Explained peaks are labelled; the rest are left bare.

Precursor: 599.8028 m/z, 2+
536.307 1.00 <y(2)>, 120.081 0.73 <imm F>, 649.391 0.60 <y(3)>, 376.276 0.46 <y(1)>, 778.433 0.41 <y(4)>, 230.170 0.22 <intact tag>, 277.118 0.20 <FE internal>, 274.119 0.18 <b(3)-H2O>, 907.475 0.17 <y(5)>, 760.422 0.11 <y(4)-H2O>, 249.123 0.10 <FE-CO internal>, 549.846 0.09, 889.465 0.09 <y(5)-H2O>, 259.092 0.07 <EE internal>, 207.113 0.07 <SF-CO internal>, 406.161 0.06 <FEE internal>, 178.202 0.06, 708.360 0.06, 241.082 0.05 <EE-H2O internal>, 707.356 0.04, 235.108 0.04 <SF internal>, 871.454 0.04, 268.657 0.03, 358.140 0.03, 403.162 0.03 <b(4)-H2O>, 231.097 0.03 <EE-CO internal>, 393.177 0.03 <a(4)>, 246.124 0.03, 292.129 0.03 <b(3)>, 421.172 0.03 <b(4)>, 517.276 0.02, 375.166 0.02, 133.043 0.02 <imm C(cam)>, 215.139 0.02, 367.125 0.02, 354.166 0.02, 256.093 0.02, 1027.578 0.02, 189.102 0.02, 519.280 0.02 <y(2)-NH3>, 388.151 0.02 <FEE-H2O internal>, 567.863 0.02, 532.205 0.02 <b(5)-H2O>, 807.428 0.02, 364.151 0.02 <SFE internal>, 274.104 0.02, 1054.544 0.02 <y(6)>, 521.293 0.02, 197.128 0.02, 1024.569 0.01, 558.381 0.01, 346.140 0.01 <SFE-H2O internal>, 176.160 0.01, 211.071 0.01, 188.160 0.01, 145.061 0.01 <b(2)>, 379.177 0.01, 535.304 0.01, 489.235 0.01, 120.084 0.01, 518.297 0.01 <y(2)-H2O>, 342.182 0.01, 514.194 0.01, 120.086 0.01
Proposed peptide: GSFEELC[+57.0215]K[+229.1629]
ID confidence: secure
Other possibilities: none close
Mods: carbamidomethylation on C7 and a TMT 6/10/11-plex tag on K8
Formula: C49[13C]4H84N11[15N]O17S
Theoretical neutral mass: 1197.5903 Da
Precursor error: +0.7 ppm
Bonds covered: 6 of 7
From protein: Long-chain-fatty-acid--CoA ligase 5 (Acsl5, Q8JZR0)
Neutral mass: 1197.591 Da
Residues whose order the peaks leave open: G1-S2

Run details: Sample source (organism): Mus musculus. Experimental condition: run type: fraction series; material: liver; genotype: Hlcs floxed; time: 24 h fasted; tmt mix: eGFP-injected control and iCre-injected Hlcs liver knockout; fraction: 12. The proteins had been digested by trypsin. MS instrument: Orbitrap Fusion Lumos | fragmentation: HCD.